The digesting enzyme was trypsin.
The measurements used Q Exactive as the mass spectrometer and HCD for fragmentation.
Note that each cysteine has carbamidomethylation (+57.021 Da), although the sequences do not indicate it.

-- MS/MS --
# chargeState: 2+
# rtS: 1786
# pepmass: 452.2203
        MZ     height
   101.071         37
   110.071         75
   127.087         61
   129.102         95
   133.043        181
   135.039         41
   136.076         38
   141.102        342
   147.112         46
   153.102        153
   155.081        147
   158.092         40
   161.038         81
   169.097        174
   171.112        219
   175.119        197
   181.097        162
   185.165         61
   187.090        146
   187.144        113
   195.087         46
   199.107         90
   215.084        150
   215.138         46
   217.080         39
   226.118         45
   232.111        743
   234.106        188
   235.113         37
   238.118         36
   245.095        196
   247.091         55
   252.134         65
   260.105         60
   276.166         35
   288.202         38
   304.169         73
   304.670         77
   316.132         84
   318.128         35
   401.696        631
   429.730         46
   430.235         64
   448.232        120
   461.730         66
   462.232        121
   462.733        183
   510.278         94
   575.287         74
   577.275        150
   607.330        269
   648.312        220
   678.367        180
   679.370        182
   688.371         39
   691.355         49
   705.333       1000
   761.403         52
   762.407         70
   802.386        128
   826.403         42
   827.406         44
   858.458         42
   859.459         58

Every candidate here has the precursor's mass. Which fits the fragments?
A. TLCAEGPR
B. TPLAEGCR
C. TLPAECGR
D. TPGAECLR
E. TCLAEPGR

Final answer: D, TPGAECLR. A count of matched b and y ions gives 4 for A, 5 for B, 4 for C, 9 for D and 3 for E.

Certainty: 0.99
Annotation:
133.043 immonium C(cam)
158.092 y1-NH3
171.112 a2
175.119 y1
181.097 b2-H2O
199.107 b2
226.118 int(PGA)
238.118 b3-H2O
288.202 y2
401.696 y7^2
448.232 y3
577.275 y4
648.312 y5
705.333 y6
802.386 y7